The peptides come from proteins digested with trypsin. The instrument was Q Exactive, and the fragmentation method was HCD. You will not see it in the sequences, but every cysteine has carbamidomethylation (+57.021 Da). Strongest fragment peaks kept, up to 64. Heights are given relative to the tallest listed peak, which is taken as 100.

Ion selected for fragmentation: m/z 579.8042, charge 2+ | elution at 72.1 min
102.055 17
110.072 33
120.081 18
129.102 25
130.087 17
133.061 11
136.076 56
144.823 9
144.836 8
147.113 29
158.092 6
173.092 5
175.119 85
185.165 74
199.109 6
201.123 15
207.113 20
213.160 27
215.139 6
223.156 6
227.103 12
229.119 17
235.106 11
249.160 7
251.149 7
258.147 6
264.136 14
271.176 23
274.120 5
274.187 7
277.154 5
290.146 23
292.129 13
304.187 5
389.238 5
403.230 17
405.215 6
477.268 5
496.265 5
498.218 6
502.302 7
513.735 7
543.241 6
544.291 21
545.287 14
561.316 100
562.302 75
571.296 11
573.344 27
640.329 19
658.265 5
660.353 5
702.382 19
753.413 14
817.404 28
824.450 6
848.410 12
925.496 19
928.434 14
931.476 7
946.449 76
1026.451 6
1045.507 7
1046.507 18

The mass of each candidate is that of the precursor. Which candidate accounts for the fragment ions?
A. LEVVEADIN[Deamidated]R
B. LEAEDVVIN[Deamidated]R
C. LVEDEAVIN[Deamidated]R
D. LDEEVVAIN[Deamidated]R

The answer is C. Matches among the b and y ions: 5 for A, 5 for B, 10 for C and 6 for D.

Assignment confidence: 0.99
Fragment ions:
| m/z | ion |
|---|---|
| 175.119 | y1 |
| 290.146 | y2 |
| 403.230 | y3 |
| 502.302 | y4 |
| 573.344 | y5 |
| 702.382 | y6 |
| 817.404 | y7 |
| 946.449 | y8 |
| 1045.507 | y9 |
| 213.160 | b2 |
| 158.092 | y1-NH3 |
| 928.434 | y8-H2O |
| 185.165 | a2 |
| 571.296 | precursor-NH3^2+ |
| 102.055 | E immonium |